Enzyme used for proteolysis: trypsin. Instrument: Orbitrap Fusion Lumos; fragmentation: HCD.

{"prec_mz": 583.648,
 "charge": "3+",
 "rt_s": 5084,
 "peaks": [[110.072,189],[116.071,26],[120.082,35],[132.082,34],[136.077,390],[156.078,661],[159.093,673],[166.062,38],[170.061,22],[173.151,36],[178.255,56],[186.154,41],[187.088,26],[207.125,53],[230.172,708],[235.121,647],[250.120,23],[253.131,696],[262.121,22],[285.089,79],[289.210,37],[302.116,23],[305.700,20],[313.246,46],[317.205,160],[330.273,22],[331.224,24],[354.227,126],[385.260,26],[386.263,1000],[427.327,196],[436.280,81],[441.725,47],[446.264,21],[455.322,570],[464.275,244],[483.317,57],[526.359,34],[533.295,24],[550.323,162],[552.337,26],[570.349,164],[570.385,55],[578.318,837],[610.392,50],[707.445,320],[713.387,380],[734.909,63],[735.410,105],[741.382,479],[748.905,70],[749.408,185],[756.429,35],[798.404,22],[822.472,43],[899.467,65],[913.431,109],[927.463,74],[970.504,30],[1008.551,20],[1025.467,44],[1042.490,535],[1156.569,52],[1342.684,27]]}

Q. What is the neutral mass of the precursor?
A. Computed: 1747.922 Da. Method: (m/z − 1.00728) × 3.

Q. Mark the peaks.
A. 156.078 [y(1)]; 253.131 [y(2)]; 610.392 [y(3)]; 305.700 [y(3)++]; 707.445 [y(4)]; 354.227 [y(4)++]; 822.472 [y(5)]; 1008.551 [y(6)]; 317.205 [b(1)]; 464.275 [b(2)]; 578.318 [b(3)]; 741.382 [b(4)]; 927.463 [b(5)]; 1042.490 [b(6)]; 748.905 [b(8)++]; 235.121 [y(2)-H2O]; 446.264 [b(2)-H2O]; 1025.467 [b(6)-NH3]; 289.210 [a(1)]; 436.280 [a(2)]; 550.323 [a(3)]; 713.387 [a(4)]; 899.467 [a(5)]; 262.121 [FN internal]; 302.116 [WD internal]; 427.327 [PK[TMT6plex]-CO internal]; 455.322 [PK[TMT6plex] internal]; 570.349 [DPK[TMT6plex] internal]; 756.429 [WDPK[TMT6plex] internal]; 110.072 [imm. H]; 120.082 [imm. F]; 136.077 [imm. Y]; 159.093 [imm. W]; 230.172 [tag ion]

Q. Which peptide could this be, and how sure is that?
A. [TMT6plex]-SFNYWDPK[TMT6plex]PH
Confidence: 99%

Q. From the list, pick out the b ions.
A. b1, b2, b3, b4, b5, b6 and b8.